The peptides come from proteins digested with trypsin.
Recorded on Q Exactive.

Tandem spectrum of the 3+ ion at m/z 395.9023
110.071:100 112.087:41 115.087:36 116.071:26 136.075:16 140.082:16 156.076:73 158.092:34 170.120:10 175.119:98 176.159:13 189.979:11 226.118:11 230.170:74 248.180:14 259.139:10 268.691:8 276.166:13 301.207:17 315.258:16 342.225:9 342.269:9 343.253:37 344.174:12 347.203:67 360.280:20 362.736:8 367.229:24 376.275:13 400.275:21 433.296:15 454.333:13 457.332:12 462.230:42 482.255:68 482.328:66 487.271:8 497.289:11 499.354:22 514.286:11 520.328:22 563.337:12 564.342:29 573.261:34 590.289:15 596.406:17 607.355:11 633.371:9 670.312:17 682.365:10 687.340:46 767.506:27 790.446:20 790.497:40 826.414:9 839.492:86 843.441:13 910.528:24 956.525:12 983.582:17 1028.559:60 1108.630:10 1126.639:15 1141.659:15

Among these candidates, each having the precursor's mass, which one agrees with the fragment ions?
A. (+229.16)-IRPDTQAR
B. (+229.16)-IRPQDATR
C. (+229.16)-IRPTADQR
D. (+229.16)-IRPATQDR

Answer: B, (+229.16)-IRPQDATR.

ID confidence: 0.99
Annotated peaks:
m/z 175.119: y1
m/z 276.166: y2
m/z 347.203: y3
m/z 462.230: y4
m/z 590.289: y5
m/z 687.340: y6
m/z 344.174: y6++
m/z 843.441: y7
m/z 343.253: b1
m/z 499.354: b2
m/z 596.406: b3
m/z 362.736: b4++
m/z 839.492: b5
m/z 910.528: b6
m/z 158.092: y1-NH3
m/z 259.139: y2-NH3
m/z 573.261: y5-NH3
m/z 670.312: y6-NH3
m/z 826.414: y7-NH3
m/z 482.328: b2-NH3
m/z 497.289: b7-H2O++
m/z 315.258: a1
m/z 226.118: int(PQ)
m/z 112.087: R-NH3 immonium
m/z 230.170: cleaved tag